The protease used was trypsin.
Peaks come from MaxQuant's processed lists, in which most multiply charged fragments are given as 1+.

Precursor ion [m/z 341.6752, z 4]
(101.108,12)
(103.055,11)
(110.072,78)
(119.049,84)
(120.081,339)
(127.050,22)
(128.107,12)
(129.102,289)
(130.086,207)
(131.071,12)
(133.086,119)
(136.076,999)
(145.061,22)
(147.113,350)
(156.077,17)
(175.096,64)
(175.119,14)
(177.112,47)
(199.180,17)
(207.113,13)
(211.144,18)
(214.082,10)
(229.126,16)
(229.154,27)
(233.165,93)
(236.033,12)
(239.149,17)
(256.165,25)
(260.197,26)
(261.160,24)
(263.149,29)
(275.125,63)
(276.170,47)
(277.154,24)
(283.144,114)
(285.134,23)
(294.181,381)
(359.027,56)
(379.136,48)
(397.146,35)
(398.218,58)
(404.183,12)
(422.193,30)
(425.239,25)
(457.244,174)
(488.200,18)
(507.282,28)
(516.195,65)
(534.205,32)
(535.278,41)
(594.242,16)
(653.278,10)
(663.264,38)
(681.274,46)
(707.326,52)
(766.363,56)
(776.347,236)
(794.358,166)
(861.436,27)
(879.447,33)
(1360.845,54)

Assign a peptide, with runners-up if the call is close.
IFHHN[+0.9840]GSLYFK
Probability: 95%

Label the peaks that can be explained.
imm. Y 136.076
y2 294.181
y1 147.113
imm. F 120.081
y1-H2O 129.102
b7-H2O 776.347
y1-NH3 130.086
y3 457.244
b7 794.358
a2 233.165
imm. H 110.072
int(HH) 275.125
b3 398.218
a7 766.363
b6 707.326
y2-H2O 276.170
b4 535.278
int(HN[+0.9840]GS) 397.146
int(FHH) 422.193
a4 507.282
y2-NH3 277.154
b2 261.160
int(FH) 285.134
int(GS) 145.061
int(GS-H2O) 127.050
y3++ 229.126
imm. K 101.108